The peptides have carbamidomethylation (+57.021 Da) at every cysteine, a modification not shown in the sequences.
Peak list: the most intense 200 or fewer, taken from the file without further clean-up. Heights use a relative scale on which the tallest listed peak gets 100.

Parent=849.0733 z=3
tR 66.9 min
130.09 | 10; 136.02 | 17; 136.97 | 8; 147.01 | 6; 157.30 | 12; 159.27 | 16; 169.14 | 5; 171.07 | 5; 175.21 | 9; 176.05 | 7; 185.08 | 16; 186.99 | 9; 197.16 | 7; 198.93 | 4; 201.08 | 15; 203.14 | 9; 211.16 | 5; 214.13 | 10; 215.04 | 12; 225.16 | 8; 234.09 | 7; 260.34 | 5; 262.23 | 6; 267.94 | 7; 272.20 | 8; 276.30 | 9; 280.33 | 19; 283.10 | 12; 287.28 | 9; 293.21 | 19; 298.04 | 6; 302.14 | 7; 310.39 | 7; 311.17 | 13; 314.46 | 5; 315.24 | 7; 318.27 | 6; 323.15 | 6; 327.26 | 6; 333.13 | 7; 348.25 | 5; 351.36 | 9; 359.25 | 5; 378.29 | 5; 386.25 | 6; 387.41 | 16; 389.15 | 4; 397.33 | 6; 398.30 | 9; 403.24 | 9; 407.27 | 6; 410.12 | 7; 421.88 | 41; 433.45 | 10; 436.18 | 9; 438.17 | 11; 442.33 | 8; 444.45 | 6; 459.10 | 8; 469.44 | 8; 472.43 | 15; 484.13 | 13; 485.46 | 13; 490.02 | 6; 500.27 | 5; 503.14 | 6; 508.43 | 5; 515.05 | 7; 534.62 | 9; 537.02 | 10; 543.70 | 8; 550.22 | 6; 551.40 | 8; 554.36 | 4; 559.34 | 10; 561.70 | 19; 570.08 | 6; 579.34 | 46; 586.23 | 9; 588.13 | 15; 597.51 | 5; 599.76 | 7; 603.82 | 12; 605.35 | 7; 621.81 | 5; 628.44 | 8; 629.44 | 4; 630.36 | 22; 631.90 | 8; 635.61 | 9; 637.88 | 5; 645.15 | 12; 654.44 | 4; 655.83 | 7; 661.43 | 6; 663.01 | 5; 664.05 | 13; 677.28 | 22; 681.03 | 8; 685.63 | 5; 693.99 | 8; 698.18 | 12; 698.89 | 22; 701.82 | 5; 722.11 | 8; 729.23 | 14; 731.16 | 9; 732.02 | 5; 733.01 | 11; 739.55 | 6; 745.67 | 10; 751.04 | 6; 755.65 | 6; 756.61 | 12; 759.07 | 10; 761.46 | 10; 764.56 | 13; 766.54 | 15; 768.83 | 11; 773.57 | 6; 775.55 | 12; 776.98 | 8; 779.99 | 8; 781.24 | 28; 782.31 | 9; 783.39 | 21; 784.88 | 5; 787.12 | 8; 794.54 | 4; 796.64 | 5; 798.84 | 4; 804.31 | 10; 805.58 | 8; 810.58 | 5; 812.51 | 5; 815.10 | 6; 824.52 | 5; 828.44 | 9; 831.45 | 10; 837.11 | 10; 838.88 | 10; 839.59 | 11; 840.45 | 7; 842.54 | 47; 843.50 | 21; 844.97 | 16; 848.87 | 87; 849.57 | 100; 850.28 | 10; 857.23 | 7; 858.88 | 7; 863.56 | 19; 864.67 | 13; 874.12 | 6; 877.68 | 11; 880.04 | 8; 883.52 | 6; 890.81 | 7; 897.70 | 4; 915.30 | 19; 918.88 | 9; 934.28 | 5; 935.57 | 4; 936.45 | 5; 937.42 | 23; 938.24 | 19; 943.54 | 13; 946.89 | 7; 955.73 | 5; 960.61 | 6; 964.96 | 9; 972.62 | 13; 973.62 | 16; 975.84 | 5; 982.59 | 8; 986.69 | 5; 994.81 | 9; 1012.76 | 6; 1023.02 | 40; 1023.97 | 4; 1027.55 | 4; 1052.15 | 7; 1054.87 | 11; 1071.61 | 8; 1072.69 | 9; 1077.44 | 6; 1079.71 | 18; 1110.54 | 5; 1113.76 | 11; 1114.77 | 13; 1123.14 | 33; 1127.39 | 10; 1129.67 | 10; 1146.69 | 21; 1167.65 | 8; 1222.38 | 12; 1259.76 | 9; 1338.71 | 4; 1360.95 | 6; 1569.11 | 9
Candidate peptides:
  FTSNEPVNGAEITIETPDGPAETR - near certain
PTMs: none | Elemental formula: C108H169N29O42 | Calculated monoisotopic mass: 2544.1980 Da | Precursor error: +0.0 ppm | Share of listed intensity explained: 13% | Backbone bonds with an ion: 11 of 23 | Species: Methylorubrum extorquens | Stretches of unproven order: F1-E5, N8-E11, P17-E22
Fragment ions: 175.21 y1, 276.30 y2, 842.54 y8, 421.88 y8++, 943.54 y9, 472.43 y9++, 1072.69 y10, 935.57 y18++, 579.34 b5, 775.55 b7, 1146.69 b11, 1259.76 b12, 681.03 b13++, 630.36 y6 or b12++, 843.50 y8 iso1

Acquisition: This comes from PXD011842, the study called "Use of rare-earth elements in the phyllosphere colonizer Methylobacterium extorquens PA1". Derived from Methylorubrum extorquens PA1. The sample: strain: PA1; material: bacterial cells. Cleavage enzyme: trypsin. The fragmentation method was HCD, and the measurements were made on Orbitrap Fusion. The fragment scans are low resolution (about ±0.5 m/z).